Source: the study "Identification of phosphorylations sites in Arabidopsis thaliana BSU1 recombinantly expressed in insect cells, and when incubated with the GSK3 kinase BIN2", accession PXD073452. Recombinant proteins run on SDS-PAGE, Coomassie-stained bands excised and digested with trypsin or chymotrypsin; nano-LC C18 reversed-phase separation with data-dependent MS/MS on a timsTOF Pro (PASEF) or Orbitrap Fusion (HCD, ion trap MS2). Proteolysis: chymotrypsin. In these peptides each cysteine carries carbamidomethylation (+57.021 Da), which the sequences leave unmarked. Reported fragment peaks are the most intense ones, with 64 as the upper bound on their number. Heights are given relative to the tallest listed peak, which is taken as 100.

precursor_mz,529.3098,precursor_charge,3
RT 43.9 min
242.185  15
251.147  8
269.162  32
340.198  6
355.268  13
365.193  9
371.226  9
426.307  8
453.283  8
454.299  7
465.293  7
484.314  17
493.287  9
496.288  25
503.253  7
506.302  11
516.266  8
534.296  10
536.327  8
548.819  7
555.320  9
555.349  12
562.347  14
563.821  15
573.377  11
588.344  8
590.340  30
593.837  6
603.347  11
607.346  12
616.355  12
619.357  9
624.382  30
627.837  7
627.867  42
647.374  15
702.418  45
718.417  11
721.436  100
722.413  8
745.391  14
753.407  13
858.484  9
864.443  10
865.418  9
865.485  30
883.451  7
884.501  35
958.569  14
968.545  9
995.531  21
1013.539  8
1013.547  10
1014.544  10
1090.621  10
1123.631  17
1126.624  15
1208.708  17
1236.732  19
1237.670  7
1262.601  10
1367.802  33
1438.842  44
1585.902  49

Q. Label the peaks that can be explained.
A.
y2 +HL: 269.162
y4 +NI: 496.288
y5 +K: 624.382
y6 +P: 721.436
y7 +Y: 884.501
y8 +E: 1013.539
y9 +I: 1126.624
y9(2+): 563.821
y10(2+) +K: 627.867
y11 +L: 1367.802
y12 +A: 1438.842
b5: 573.377
b6 +E: 702.418
b7 +Y: 865.485
b9 +PK: 1090.621
y8-18: 995.531
y10-17(2+): 619.357
b10-18(2+): 593.837
p: 1585.902
LK internal: 242.185
PKN internal: 340.198
LKI internal: 355.268
NIH internal: 365.193
KIE internal: 371.226
ALKI internal: 426.307
PKNI internal: 453.283
LKIE internal: 484.314
KNIH internal: 493.287
IEYP internal: 503.253
KIEY internal: 534.296
PKNIH internal: 590.340
y8 13C: 1014.544

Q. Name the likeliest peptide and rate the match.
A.
- FALKIEYPKNIHL | 99%

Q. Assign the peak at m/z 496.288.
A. m/z 496.288 is identified as y4, representing the last 4 residues (NIHL), charge 1+.

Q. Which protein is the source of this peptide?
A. Serine/threonine-protein phosphatase BSU1 (BSU1, Q9LR78), residues 560 to 572 (shared; other genes: 2).

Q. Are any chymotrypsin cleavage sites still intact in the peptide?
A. No cut occurred after F1 and L3, so the count is 2.

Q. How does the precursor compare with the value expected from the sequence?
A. Theory gives m/z 529.3082; the error is then +3.0 ppm.